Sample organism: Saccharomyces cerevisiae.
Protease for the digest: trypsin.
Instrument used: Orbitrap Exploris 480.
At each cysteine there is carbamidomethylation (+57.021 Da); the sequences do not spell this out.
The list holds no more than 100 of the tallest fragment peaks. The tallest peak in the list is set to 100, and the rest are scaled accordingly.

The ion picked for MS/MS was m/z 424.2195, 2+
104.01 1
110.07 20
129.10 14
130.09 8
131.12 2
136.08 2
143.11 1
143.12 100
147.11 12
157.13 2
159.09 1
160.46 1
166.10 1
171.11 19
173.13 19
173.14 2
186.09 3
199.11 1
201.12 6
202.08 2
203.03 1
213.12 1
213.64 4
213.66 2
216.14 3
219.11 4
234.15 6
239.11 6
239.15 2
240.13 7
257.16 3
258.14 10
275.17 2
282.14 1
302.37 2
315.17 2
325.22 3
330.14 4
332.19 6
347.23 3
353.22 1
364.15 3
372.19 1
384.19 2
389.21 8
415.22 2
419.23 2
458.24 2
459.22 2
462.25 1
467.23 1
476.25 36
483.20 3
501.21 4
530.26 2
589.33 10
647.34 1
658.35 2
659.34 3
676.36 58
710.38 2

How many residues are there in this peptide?
A total of 7 residues.

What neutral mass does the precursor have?
The m/z less the proton mass (1.00728), all multiplied by 2, is 846.424 Da.

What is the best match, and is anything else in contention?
{"HTFDISK": 0.99}

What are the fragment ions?
110.07: imm H, 129.10: y1-H2O, 147.11: y1, 130.09: y1-NH3, 234.15: y2, 239.11: b2, 501.21: b4, 483.20: b4-H2O, 216.14: y2-H2O, 347.23: y3, 710.38: y6, 415.22: p-H2O++, 462.25: y4

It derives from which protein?
Cytochrome c oxidase assembly protein COX11, mitochondrial (COX11, P19516), residues 54 to 60.

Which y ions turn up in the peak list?
y1, y2, y3, y4 and y6.

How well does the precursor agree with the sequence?
Calculated m/z: 424.2191; error: +1.0 ppm.

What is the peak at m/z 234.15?
Assignment for m/z 234.15: y2, i.e. the last 2 residues (SK), charge 1+.